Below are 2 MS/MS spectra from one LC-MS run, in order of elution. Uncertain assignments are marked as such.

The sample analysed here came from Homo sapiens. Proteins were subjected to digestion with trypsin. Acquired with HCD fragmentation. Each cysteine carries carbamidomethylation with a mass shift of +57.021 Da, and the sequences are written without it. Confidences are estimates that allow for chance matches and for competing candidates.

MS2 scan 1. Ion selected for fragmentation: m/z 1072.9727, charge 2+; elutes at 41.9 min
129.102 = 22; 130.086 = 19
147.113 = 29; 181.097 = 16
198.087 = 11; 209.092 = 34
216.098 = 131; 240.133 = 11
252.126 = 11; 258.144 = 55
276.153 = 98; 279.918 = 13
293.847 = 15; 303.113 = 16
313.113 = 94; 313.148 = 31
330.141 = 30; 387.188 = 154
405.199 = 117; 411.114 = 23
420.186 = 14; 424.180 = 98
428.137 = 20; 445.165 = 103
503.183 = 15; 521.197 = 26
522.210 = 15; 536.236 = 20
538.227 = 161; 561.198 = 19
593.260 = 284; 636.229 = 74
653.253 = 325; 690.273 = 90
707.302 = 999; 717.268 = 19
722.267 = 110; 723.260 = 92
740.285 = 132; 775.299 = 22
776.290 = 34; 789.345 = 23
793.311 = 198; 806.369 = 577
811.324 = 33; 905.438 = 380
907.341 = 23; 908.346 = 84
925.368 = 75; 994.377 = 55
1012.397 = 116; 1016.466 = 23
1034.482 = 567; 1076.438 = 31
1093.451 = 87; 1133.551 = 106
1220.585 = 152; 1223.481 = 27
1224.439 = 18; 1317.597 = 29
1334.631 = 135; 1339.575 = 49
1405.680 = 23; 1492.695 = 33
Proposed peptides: {"(pyro)-QPSQNDSANSVEVVNGMEEK": "confident, 99%"}
Elemental formula: C86H137N25O37S
Monoisotopic mass: 2143.9328 Da
Precursor error: -0.9 ppm
Backbone bonds with an ion: 17 of 19
Source protein: Autophagy-related protein 2 homolog B (ATG2B, Q96BY7)
Ion assignments:
* 147.113 = y1
* 276.153 = y2
* 405.199 = y3
* 536.236 = y4
* 593.260 = y5
* 707.302 = y6
* 806.369 = y7
* 905.438 = y8
* 1034.482 = y9
* 1133.551 = y10
* 1220.585 = y11
* 1334.631 = y12
* 1492.695 = y14
* 209.092 = b2
* 424.180 = b4
* 538.227 = b5
* 653.253 = b6
* 740.285 = b7
* 811.324 = b8
* 925.368 = b9
* 1012.397 = b10
* 1339.575 = b13
* 129.102 = y1-H2O
* 130.086 = y1-NH3
* 258.144 = y2-H2O
* 387.188 = y3-H2O
* 690.273 = y6-NH3
* 789.345 = y7-NH3
* 1016.466 = y9-H2O
* 1317.597 = y12-NH3
* 521.197 = b5-NH3
* 636.229 = b6-NH3
* 722.267 = b7-H2O
* 723.260 = b7-NH3
* 793.311 = b8-H2O
* 908.346 = b9-NH3
* 994.377 = b10-H2O
* 1093.451 = b11-H2O
* 1223.481 = b12-NH3
* 181.097 = a2
* 198.087 = int(SQ-H2O)
* 216.098 = int(SQ)
* 303.113 = int(NGM)
* 313.148 = int(PSQ)
* 330.141 = int(SQN)
* 445.165 = int(SQND)

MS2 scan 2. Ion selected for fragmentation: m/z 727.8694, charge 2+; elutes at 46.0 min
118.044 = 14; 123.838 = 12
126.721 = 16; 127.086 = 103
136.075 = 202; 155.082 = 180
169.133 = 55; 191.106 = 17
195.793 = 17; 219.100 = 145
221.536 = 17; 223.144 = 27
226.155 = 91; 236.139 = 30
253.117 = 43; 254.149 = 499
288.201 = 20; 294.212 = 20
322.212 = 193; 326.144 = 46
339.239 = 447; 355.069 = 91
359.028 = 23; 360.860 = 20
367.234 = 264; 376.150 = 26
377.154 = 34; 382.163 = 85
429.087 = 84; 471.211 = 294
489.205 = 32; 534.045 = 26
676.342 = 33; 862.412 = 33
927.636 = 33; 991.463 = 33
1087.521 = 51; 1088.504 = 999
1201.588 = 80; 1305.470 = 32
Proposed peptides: {"GPVLPEADQ(deam)QMLR": "possible, 55%", "GPVLPEADQQ(deam)MLR": "possible, 40%"}
The site of the modification is ambiguous.
Source protein: Autophagy-related protein 2 homolog B (ATG2B, Q96BY7)
Ion assignments for the first candidate:
* 288.201 = y2
* 676.342 = y5
* 862.412 = y7
* 991.463 = y8
* 1088.504 = y9
* 1201.588 = y10
* 155.082 = b2
* 254.149 = b3
* 367.234 = b4
* 236.139 = b3-H2O
* 127.086 = a2
* 226.155 = a3
* 339.239 = a4